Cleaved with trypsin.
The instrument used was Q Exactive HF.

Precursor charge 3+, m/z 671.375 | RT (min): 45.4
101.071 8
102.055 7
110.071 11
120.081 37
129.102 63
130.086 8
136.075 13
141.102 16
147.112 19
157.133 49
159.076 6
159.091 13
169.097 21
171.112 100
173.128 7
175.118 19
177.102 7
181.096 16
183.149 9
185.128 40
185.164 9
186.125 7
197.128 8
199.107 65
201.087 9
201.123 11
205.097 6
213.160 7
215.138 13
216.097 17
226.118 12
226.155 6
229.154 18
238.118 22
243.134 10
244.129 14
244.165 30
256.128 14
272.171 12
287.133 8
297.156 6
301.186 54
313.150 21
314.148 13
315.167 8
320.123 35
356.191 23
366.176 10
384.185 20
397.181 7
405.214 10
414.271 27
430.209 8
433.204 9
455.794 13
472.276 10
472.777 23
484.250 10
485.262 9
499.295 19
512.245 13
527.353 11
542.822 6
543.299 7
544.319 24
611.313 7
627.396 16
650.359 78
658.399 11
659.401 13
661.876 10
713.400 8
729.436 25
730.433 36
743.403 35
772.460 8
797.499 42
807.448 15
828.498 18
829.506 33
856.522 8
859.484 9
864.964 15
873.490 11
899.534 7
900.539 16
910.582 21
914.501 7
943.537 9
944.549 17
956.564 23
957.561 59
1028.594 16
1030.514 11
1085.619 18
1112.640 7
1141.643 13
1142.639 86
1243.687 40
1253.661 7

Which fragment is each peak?
* 120.081 = imm. F
* 157.133 = a(2)
* 159.091 = imm. W
* 175.118 = y(1)
* 185.128 = b(2)
* 272.171 = y(2)
* 544.319 = y(9)^2
* 650.359 = y(11)^2
* 713.400 = b(6)
* 807.448 = y(13)^2
* 864.964 = y(14)^2
* 914.501 = y(15)^2

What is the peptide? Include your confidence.
ALVDKWPDFNTVVVRPR
Match probability: 99%
Competing matches: none